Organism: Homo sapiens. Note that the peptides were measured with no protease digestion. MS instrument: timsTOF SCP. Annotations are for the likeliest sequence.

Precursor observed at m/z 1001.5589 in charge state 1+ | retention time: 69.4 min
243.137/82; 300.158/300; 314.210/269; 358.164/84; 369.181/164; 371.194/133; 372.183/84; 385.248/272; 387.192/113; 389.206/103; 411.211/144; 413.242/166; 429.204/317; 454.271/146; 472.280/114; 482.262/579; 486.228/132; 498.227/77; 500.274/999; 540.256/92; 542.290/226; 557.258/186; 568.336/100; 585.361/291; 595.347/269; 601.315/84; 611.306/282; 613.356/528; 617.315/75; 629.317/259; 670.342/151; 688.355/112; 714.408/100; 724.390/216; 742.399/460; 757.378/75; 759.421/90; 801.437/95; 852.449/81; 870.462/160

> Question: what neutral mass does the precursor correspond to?
The value is 1000.552 Da, the product of (m/z − 1.00728) and 1.

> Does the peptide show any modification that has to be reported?
No reportable modification.

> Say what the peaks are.
243.137 int LE
300.158 int IAD
314.210 b3
358.164 int DLE
371.194 y3-H2O
385.248 b4
389.206 y3
413.242 int LIAD
429.204 int ADLE
472.280 a5
482.262 b5-H2O
486.228 int DLEQ
500.274 b5
585.361 a6
595.347 b6-H2O
613.356 b6
617.315 y5
670.342 y6-H2O
688.355 y6
714.408 a7
724.390 b7-H2O
742.399 b7
801.437 y7
852.449 b8-H2O
870.462 b8

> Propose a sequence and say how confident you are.
1) SLIADLEQL	99%

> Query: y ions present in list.
y3, y5, y6 and y7.